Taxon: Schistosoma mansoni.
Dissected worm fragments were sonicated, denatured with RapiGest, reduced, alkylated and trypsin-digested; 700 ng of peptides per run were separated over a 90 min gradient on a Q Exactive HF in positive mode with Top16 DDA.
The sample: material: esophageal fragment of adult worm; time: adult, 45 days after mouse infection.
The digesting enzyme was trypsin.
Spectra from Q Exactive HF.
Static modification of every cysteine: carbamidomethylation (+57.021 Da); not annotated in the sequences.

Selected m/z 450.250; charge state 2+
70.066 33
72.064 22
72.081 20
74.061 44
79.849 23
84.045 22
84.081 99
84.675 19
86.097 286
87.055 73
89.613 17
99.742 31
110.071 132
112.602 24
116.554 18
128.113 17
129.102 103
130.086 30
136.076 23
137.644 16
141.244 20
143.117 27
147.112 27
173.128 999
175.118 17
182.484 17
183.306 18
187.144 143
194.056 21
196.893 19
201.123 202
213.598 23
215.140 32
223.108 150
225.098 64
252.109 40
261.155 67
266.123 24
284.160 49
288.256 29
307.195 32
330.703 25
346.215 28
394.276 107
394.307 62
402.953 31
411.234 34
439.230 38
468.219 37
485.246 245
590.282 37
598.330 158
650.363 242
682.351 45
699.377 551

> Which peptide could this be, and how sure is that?
SLTLSHNK
Est. probability: 98%
Close rivals: none in contention

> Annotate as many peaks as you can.
74.061: imm T, 84.081: imm K-NH3, 86.097: imm L/I, 87.055: imm N, 110.071: imm H, 129.102: y1-H2O+, 130.086: y1-NH3+, 147.112: y1+, 173.128: a2+, 187.144: LT-CO internal, 201.123: b2+, 215.140: LT internal, 225.098: SH internal, 252.109: HN internal, 261.155: y2+, 284.160: b3-H2O+, 439.230: TLSH internal, 468.219: y4-NH3+, 485.246: y4+, 598.330: y5+, 682.351: y6-NH3+, 699.377: y6+

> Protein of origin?
Ras suppressor protein 1 (A0A5K4FEG8), residues 48 to 55.

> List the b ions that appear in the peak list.
b2.

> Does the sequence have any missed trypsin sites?
It has none.

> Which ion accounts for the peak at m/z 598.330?
The peak at m/z 598.330 comes from y5+, that is, the last 5 residues (LSHNK), charge 1+.